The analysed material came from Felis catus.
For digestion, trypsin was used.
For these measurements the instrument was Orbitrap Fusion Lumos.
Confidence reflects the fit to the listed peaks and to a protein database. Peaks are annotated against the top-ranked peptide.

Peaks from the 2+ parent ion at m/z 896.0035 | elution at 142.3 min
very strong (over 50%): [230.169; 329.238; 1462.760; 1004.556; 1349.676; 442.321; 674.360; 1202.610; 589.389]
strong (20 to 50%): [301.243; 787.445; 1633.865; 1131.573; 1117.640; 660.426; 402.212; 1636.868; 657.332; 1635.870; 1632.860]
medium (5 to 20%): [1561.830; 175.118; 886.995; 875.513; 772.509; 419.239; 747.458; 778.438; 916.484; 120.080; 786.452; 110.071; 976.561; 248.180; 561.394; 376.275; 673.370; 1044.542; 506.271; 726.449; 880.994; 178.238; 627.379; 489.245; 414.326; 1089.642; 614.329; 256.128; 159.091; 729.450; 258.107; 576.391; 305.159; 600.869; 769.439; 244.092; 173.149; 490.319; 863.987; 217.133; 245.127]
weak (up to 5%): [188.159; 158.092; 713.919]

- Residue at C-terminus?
  Arginine, written R.

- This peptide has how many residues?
  Number of residues: 14.

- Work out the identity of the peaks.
  230.169  cleaved tag
329.238  b1
1462.760  y13
1004.556  b7
1349.676  y12
442.321  b2
674.360  y6
1202.610  y11
589.389  b3
301.243  a1
787.445  y7
1131.573  y10
1117.640  b8
660.426  b4
402.212  y3-NH3
657.332  y6-NH3
175.118  y1
886.995  precursor-H2O++
875.513  b6
419.239  y3
747.458  b5
916.484  y8
120.080  F immonium
976.561  a7
561.394  a3
1044.542  y9
506.271  y4
489.245  y4-NH3
414.326  a2
1089.642  a8
256.128  internal PAS
729.450  b5-H2O
258.107  internal QE
305.159  y2-NH3
769.439  y7-H2O
217.133  internal PF-CO
245.127  internal PF
158.092  y1-NH3

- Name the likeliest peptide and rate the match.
  (+229.16)-VLFASQEIPASPFR (firm)

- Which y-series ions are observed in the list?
  y1, y3, y4, y6, y7, y8, y9, y10, y11, y12 and y13.

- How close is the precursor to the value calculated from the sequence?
  The m/z calculates to 896.0038, so the error is -0.3 ppm.

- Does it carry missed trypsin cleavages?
  Count: 0.